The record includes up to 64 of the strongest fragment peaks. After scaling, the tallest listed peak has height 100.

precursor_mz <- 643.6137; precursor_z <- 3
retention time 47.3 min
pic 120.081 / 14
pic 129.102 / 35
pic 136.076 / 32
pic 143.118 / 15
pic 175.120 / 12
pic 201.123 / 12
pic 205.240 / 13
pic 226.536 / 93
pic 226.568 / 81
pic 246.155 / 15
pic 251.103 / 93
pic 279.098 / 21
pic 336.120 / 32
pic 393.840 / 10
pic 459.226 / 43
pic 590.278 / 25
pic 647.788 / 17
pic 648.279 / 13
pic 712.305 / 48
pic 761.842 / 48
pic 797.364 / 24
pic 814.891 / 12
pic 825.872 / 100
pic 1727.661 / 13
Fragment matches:
| m/z | ion |
|---|---|
| 175.120 | y1 |
| 246.155 | y2 |
| 459.226 | y8^2 |
| 590.278 | y10^2 |
| 647.788 | y11^2 |
| 712.305 | y12^2 |
| 761.842 | y13^2 |
| 797.364 | y14^2 |
| 825.872 | y15^2 |
| 279.098 | b2 |
| 336.120 | b3 |
| 251.103 | a2 |
| 120.081 | Imm-F |
| 136.076 | Imm-Y |
Best hit: DYGAVEDFDAEGEREAR
Chance of being right: 99%
Mods: none
Chemical formula: C80H117N23O33
Calculated monoisotopic mass: 1927.8184 Da
Mass error: +0.4 ppm
Share of listed intensity explained: 64%
Bonds covered: 9 of 16
Measured neutral mass: 1927.819 Da

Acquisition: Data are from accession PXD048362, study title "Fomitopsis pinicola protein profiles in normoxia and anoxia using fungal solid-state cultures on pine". The biological source of the sample is Fomitopsis pinicola. Digestion protease: trypsin. MS instrument: Orbitrap Exploris 480.